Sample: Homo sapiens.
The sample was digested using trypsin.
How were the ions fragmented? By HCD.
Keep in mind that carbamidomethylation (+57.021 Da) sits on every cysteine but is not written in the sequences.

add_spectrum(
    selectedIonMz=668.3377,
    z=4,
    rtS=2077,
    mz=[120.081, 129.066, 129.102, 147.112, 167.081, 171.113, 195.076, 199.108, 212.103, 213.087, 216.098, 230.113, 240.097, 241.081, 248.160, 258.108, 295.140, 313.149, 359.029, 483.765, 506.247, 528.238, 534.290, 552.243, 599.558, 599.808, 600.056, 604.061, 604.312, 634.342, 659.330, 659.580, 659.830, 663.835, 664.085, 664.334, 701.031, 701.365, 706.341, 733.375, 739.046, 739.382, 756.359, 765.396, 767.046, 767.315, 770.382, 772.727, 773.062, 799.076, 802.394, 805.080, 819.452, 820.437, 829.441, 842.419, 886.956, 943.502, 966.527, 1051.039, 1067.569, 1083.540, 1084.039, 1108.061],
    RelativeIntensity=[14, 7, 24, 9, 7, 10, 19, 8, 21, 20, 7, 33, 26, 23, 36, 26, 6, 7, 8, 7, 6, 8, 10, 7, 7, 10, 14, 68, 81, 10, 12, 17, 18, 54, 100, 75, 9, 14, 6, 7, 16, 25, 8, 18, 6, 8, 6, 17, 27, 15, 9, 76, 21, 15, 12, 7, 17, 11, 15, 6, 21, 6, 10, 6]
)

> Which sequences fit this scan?
- QEPTNSQIDKSDFITFGKKEETK (near certain)

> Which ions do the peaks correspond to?
120.08: F immonium | 129.10: y1-H2O+ | 147.11: y1+ | 171.11: int(PT-CO) | 199.11: int(PT) | 216.10: int(TN) | 230.11: a2+ | 240.10: b2-H2O+ | 241.08: b2-NH3+ | 248.16: y2+ | 258.11: b2+ | 295.14: int(PTN-H2O) | 313.15: int(PTN) | 483.77: y8++ | 506.25: y4+ | 528.24: int(PTNSQ) | 534.29: y9++ | 552.24: b5-H2O+ | 604.06: y21++++ | 604.31: y21++++ M+1 | 634.34: y5+ | 663.84: precursor-H2O++++ | 664.09: precursor-NH3++++ | 664.33: precursor-NH3++++ M+1 | 701.03: y18+++ | 701.37: y18+++ M+1 | 739.05: y19+++ | 739.38: y19+++ M+1 | 765.40: y13++ | 772.73: y20+++ | 773.06: y20+++ M+1 | 805.08: y21+++ | 819.45: y7+ | 820.44: y14-H2O++ | 829.44: y14++ | 886.96: y15++ | 943.50: y16++ | 966.53: y8+ | 1051.04: y18++ | 1067.57: y9+ | 1108.06: y19++